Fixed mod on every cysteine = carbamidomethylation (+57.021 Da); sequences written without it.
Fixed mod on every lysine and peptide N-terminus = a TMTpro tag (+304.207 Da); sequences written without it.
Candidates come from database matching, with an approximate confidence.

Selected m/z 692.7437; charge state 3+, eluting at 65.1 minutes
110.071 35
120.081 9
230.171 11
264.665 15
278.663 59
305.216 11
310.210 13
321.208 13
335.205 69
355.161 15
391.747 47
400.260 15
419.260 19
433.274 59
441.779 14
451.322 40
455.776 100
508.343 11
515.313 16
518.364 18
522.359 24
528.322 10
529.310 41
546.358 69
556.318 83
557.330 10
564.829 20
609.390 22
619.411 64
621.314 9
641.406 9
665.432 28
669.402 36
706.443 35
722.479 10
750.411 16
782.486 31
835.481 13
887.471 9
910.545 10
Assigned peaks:
455.776	b5++
556.318	b2
335.205	b3++
619.411	y3
278.663	b2++
391.747	b4++
529.310	b6++
451.322	y1
669.402	b3
110.071	imm(H)
706.443	y4
782.486	b4
522.359	y2
564.829	b7++
419.260	b1
310.210	y3++
835.481	y5
305.216	whole tag
910.545	b5
528.322	a2
120.081	imm(F)
641.406	a3
Match: NHLLQFALESPAK
Chance of being right: 0.99
Other possibilities: none
Chemical formula: C83[13C]14H156N20[15N]4O25
Monoisotopic mass: 2075.2025 Da
Error: +3.3 ppm
Cleavages seen: 12 of 12
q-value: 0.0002
Protein: E3 ubiquitin-protein ligase RAD18 (RAD18, Q9NS91)
Species: Homo sapiens
Order not shown by the fragments: none

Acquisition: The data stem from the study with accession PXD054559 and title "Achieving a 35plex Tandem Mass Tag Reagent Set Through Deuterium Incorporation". Sample: Homo sapiens. Sample conditions: material: cells. Digested with trypsin. Peptide fragmentation: HCD.